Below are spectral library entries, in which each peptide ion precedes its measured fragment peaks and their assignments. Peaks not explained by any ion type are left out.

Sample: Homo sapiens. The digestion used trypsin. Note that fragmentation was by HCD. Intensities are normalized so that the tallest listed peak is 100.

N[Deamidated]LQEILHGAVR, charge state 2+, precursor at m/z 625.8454
101.071, 42 "imm Q"
102.055, 5 "imm E"
110.071, 16 "imm H"
158.092, 7 "y1-NH3"
175.119, 39 "y1"
195.089, 2 "internal HG"
201.123, 72 "a2"
223.155, 2 "internal LH-CO"
228.134, 3 "internal GAV"
229.118, 25 "b2"
230.114, 7 "internal QE-CO"
240.097, 7 "internal QE-H2O"
242.150, 6 "internal LQ"
251.149, 6 "internal LH"
257.161, 2 "y2-NH3"
258.108, 28 "internal QE"
266.124, 4 "internal HGA"
270.156, 9 "y5^2"
274.189, 5 "y2"
326.698, 4 "y6^2"
329.183, 4 "a3"
339.166, 5 "b3-H2O"
340.150, 3 "b3-NH3"
345.223, 6 "y3"
353.181, 3 "internal LQE-H2O"
357.176, 30 "b3"
365.192, 5 "internal HGAV"
371.192, 14 "internal LQE"
383.239, 4 "y7^2"
385.218, 2 "y4-NH3"
402.246, 66 "y4"
438.758, 4 "y8-H2O^2"
447.761, 4 "y8^2"
458.226, 4 "a4"
468.207, 6 "b4-H2O"
469.191, 9 "b4-NH3"
484.273, 3 "internal LQEI"
486.219, 33 "b4"
502.785, 29 "y9-H2O^2"
503.279, 47 "y9-NH3^2"
511.790, 20 "y9^2"
522.279, 4 "y5-NH3"
539.304, 92 "y5"
568.334, 12 "y10^2"
571.310, 5 "a5"
581.289, 3 "b5-H2O"
582.281, 3 "b5-NH3"
599.303, 15 "b5"
616.840, 4 "precursor-H2O^2"
617.336, 13 "precursor-NH3^2"
635.363, 3 "y6-NH3"
652.388, 100 "y6"
712.386, 5 "b6"
765.472, 66 "y7"
849.444, 6 "b7"
876.505, 6 "y8-H2O"
894.514, 73 "y8"
959.493, 4 "b9-H2O"
977.504, 40 "b9"
1004.556, 2 "y9-H2O"
1005.546, 13 "y9-NH3"
1022.574, 27 "y9"
Estimated probability: 0.99